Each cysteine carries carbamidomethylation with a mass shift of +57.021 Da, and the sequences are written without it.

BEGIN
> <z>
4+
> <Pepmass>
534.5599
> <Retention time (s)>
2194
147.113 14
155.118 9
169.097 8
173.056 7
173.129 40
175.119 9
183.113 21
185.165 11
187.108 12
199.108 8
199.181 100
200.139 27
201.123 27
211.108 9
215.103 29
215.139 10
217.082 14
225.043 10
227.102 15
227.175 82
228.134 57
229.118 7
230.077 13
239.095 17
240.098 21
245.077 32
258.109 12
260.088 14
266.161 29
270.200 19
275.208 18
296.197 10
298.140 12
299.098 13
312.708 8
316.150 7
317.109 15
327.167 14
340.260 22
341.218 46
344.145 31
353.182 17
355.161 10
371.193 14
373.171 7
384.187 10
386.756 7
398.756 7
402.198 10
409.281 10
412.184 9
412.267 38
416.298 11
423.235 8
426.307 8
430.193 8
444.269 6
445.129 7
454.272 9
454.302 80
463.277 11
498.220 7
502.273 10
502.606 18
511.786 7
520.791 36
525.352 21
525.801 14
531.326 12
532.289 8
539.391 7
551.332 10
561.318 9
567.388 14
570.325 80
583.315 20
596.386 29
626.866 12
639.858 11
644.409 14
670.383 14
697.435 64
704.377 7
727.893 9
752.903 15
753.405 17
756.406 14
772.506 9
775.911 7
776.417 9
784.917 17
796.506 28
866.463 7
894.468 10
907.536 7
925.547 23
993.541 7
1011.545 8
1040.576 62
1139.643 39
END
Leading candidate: IILNIGGDSIVDEVTALHKK
Estimated probability: 0.99
Next best: none found
PTMs: none; Share of listed intensity explained: 72%; Backbone bonds with an ion: 18 of 19; Protein: DUF6985 domain-containing protein (Cthe_2046, A3DH24)
Explained peaks: y1 147.113, y2 275.208, y3 412.267, y4 525.352, y5 596.386, y6 697.435, y7 796.506, y7 2+ 398.756, y8 925.547, y8 2+ 463.277, y9 1040.576, y9 2+ 520.791, y10 1139.643, y10 2+ 570.325, y11 2+ 626.866, y12 2+ 670.383, y13 2+ 727.893, y14 2+ 756.406, y15 2+ 784.917, b2 227.175, b3 340.260, b4 454.302, b5 567.388, y8-H2O 907.536, y8-H2O 2+ 454.272, y9-H2O 2+ 511.786, y15-H2O 2+ 775.911, b9-NH3 866.463, a2 199.181, a4 426.307, a5 539.391, int GD 173.056, int SI-CO 173.129, int SI-H2O 183.113, int VD-CO 187.108, int LN-CO 200.139, int SI 201.123, int EV-H2O 211.108, int VD 215.103, int DE-CO 217.082, int LN 228.134, int EV 229.118, int GGD 230.077, int DE 245.077, int GDS 260.088, int HK 266.161, int DSI-H2O 298.140, int DSI 316.150, int GGDS 317.109, int ILN 341.218, int VDE 344.145, int GDSI 373.171, int TALH 423.235, y15-H2O 2+ 13C 776.417
Probable co-eluting peptide: EQLIFPEIDYDKIDKIR (4+, m/z 534.54): y1 175.119, b2 258.109, b3 371.193, y3 416.298, y4 531.326, y5 644.409, y6 772.506

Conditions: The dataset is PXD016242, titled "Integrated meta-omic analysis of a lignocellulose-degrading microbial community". Recorded for this sample: organism: SEM1b microbial consortium (Ruminiclostridium thermocellum, Coprothermobacter proteolyticus, Methanothermobacter thermautotrophicus and others); material: cells from culture; medium: spruce cellulose medium; time: 13 h. The peptides come from proteins digested with trypsin. Mass spectrometer: Q Exactive. Fragmentation method: HCD.